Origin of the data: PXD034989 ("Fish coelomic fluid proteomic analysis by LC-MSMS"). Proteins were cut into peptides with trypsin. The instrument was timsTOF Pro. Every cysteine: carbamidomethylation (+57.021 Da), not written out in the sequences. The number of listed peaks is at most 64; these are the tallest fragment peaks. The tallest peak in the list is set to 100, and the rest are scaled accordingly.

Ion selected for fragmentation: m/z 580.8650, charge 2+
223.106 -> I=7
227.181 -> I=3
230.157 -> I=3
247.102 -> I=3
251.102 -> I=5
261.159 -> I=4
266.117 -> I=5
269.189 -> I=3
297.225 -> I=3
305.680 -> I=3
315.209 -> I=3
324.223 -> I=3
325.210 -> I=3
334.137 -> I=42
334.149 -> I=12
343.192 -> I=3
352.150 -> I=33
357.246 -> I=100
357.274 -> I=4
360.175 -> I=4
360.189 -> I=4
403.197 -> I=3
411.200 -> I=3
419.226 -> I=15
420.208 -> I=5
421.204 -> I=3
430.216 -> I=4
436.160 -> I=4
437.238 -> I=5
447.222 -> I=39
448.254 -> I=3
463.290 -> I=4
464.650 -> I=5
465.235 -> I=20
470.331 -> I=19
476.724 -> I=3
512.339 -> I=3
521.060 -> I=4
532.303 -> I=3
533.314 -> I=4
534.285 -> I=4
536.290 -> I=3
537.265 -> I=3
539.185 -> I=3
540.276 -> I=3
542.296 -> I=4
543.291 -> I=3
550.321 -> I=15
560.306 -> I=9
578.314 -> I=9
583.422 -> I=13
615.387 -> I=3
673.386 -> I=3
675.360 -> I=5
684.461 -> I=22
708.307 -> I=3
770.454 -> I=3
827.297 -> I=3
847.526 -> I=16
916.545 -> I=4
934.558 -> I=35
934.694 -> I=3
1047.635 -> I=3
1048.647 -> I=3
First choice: LISYTIIPLK (almost certain)
Molecular formula: C57H97N11O14
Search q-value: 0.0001
Order taken from the database: P8-K10
Peaks accounted for:
223.106 -> I=7 "internal SY-CO"
227.181 -> I=3 "n/a"
230.157 -> I=3 "n/a"
247.102 -> I=3 "n/a"
251.102 -> I=5 "internal SY"
261.159 -> I=4 "n/a"
266.117 -> I=5 "n/a"
269.189 -> I=3 "n/a"
297.225 -> I=3 "n/a"
305.680 -> I=3 "n/a"
315.209 -> I=3 "n/a"
324.223 -> I=3 "n/a"
325.210 -> I=3 "n/a"
334.137 -> I=42 "internal SYT-H2O"
334.149 -> I=12 "n/a"
343.192 -> I=3 "n/a"
352.150 -> I=33 "internal SYT"
357.246 -> I=100 "y3"
357.274 -> I=4 "n/a"
360.175 -> I=4 "n/a"
360.189 -> I=4 "n/a"
403.197 -> I=3 "n/a"
411.200 -> I=3 "n/a"
419.226 -> I=15 "n/a"
420.208 -> I=5 "n/a"
421.204 -> I=3 "n/a"
430.216 -> I=4 "n/a"
436.160 -> I=4 "n/a"
437.238 -> I=5 "n/a"
447.222 -> I=39 "n/a"
448.254 -> I=3 "n/a"
463.290 -> I=4 "n/a"
464.650 -> I=5 "n/a"
465.235 -> I=20 "internal ISYT"
470.331 -> I=19 "y4"
476.724 -> I=3 "n/a"
512.339 -> I=3 "n/a"
521.060 -> I=4 "n/a"
532.303 -> I=3 "n/a"
533.314 -> I=4 "n/a"
534.285 -> I=4 "n/a"
536.290 -> I=3 "n/a"
537.265 -> I=3 "n/a"
539.185 -> I=3 "n/a"
540.276 -> I=3 "n/a"
542.296 -> I=4 "n/a"
543.291 -> I=3 "n/a"
550.321 -> I=15 "a5"
560.306 -> I=9 "b5-H2O"
578.314 -> I=9 "b5"
583.422 -> I=13 "y5"
615.387 -> I=3 "n/a"
673.386 -> I=3 "b6-H2O"
675.360 -> I=5 "n/a"
684.461 -> I=22 "y6"
708.307 -> I=3 "n/a"
770.454 -> I=3 "n/a"
827.297 -> I=3 "n/a"
847.526 -> I=16 "y7"
916.545 -> I=4 "y8-H2O"
934.558 -> I=35 "y8"
934.694 -> I=3 "n/a"
1047.635 -> I=3 "y9"
1048.647 -> I=3 "y9 isotope"